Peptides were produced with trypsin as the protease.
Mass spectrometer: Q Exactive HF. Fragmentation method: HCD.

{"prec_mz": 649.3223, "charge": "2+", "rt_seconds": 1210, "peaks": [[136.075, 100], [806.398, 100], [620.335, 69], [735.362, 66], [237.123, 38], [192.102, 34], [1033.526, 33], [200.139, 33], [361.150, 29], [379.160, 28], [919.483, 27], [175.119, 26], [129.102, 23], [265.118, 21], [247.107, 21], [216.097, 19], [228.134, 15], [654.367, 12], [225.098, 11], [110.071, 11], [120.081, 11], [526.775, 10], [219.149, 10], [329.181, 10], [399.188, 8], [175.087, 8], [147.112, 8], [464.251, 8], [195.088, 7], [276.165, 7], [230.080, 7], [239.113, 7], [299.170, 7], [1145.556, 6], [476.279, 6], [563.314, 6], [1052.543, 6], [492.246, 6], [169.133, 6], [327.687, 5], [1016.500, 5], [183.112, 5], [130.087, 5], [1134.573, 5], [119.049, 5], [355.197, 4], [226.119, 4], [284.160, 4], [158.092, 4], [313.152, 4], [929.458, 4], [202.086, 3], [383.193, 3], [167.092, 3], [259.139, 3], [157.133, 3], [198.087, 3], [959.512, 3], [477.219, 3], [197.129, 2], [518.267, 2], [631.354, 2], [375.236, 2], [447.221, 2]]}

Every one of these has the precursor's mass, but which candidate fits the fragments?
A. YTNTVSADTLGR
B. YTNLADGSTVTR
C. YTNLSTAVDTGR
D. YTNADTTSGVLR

Choice B, YTNLADGSTVTR. Matched b and y ions per candidate: 6 for A, 14 for B, 8 for C and 6 for D.

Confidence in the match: 99%
Fragment annotation: 136.08 (immonium Y) | 806.40 (y(8)) | 620.34 (y(6)) | 735.36 (y(7)) | 237.12 (a(2)) | 1033.53 (y(10)) | 200.14 (NL-28 internal) | 361.15 (b(3)-18) | 379.16 (b(3)) | 919.48 (y(9)) | 175.12 (y(1)) | 265.12 (b(2)) | 247.11 (b(2)-18) | 216.10 (TN internal) | 228.13 (NL internal) | 329.18 (TNL internal) | 464.25 (a(4)) | 276.17 (y(2)) | 299.17 (NLA internal) | 476.28 (y(4)) | 563.31 (y(5)) | 492.25 (b(4)) | 1016.50 (y(10)-17) | 1134.57 (y(11)) | 158.09 (y(1)-17) | 259.14 (y(2)-17) | 198.09 (TN-18 internal) | 375.24 (y(3))